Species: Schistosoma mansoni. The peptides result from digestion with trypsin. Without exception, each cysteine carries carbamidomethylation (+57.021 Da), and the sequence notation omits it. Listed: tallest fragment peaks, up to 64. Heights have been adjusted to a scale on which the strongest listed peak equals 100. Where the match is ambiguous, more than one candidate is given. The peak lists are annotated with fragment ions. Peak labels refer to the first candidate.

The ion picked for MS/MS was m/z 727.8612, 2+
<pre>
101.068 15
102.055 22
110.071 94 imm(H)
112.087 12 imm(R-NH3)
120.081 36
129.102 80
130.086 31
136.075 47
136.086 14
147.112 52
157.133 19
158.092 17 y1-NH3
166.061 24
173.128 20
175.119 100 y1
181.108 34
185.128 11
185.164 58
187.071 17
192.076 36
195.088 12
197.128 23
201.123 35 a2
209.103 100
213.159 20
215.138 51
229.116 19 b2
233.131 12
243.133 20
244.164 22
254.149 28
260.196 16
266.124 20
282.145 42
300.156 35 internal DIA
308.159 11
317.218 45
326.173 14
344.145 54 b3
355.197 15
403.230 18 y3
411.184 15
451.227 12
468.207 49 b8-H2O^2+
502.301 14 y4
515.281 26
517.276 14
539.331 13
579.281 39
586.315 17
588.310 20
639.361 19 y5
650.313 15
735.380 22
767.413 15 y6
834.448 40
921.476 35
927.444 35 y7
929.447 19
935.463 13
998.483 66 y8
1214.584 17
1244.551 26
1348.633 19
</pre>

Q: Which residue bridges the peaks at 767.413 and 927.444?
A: For a gap of 160.031, the match is cysteine (C) with carbamidomethylation, with residue mass 160.031.

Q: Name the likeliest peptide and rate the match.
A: IDDIACQHVLDR - 90%